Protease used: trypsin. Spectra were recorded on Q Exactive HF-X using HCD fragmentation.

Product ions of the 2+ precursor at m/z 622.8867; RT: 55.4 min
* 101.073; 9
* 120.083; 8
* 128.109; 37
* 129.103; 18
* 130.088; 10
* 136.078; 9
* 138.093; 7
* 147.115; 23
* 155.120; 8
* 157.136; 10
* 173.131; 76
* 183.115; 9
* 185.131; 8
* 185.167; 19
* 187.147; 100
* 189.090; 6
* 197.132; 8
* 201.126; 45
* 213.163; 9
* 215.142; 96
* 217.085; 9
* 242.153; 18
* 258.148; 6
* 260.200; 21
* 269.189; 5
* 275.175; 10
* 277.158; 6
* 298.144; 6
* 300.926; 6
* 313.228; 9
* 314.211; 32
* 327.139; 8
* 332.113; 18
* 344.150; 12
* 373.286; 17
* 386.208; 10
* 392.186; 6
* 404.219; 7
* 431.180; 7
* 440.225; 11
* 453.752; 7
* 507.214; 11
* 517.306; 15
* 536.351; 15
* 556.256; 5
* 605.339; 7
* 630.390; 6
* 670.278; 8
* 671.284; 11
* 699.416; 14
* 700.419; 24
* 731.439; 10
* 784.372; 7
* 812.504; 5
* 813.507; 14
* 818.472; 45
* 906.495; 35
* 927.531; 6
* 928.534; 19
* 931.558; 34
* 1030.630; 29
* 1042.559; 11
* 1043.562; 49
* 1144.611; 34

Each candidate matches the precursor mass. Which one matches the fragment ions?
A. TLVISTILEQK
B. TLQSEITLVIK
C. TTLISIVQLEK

A fits best. The b and y ions that match come to 11 for A, 4 for B and 2 for C.

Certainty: almost certain
Annotation:
- 101.073: Q immonium
- 129.103: y1-H2O
- 130.088: y1-NH3
- 147.115: y1
- 187.147: a2
- 197.132: b2-H2O
- 215.142: b2
- 258.148: y2-NH3
- 275.175: y2
- 314.211: b3
- 386.208: y3-H2O
- 404.219: y3
- 517.306: y4
- 630.390: y5
- 731.439: y6
- 818.472: y7
- 931.558: y8
- 1030.630: y9
Likely interfering peptide: VTDDIYYLLK [z=2] - b2 201.126, y2 260.200, y3 373.286, b4 431.180, y4 536.351, y5 699.416, y6 812.504, y7 927.531, y8 1042.559